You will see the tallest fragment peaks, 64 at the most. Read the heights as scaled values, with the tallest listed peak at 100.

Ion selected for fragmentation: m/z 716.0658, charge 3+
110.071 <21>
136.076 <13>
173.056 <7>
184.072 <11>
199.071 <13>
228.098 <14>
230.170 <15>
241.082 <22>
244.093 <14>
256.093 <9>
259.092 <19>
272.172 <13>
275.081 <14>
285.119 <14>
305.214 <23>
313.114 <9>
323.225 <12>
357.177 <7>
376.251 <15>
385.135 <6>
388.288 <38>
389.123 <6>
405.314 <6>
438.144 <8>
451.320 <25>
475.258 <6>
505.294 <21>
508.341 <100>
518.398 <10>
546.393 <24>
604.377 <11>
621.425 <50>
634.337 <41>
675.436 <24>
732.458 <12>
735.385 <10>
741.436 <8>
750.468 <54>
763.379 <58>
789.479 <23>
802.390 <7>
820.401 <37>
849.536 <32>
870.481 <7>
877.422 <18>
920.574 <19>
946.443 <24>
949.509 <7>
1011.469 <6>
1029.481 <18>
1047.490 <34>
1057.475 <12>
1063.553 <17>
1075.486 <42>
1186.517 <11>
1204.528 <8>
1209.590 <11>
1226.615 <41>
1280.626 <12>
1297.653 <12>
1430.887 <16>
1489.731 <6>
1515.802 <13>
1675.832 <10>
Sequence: K[TMTpro]LENC[Carbamidomethyl]NYAVELGK[TMTpro]
Reliability: more likely than not, 70%
Alternative assignments: K[TMTpro]IENC[Carbamidomethyl]NYAVELGK[TMTpro] (less likely, 25%); [TMTpro]-KLENC[Carbamidomethyl]NYAVELGK[TMTpro] (less likely, 5%)
Peak labels, taking the likeliest candidate: 136.076 is immonium Y; 244.093 is int. EN; 275.081 is int. NC[Carbamidomethyl]; 305.214 is cleaved tag; 357.177 is int. LEN; 389.123 is int. NC[Carbamidomethyl]N; 405.314 is a1; 438.144 is int. C[Carbamidomethyl]NY; 451.320 is y1; 475.258 is b5 2+; 508.341 is y2; 518.398 is a2; 546.393 is b2; 621.425 is y3; 675.436 is b3; 732.458 is y4-H2O; 750.468 is y4; 763.379 is b10 2+; 789.479 is b4; 849.536 is y5; 920.574 is y6; 949.509 is b5; 1063.553 is b6; 1209.590 is b7-NH3; 1226.615 is b7; 1280.626 is b8-NH3; 1297.653 is b8

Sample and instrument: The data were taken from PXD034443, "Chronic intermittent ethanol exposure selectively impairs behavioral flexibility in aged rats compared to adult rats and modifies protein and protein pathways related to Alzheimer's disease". The sample was obtained from Rattus norvegicus. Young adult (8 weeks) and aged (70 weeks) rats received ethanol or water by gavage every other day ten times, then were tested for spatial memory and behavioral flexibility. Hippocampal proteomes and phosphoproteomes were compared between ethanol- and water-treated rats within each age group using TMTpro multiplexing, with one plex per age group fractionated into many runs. The sample: material: hippocampus; time: young adult (8 weeks old at start); tmt mix: ethanol gavage and water gavage rats; fraction: 24. Enzyme: trypsin. Acquired on Q Exactive HF.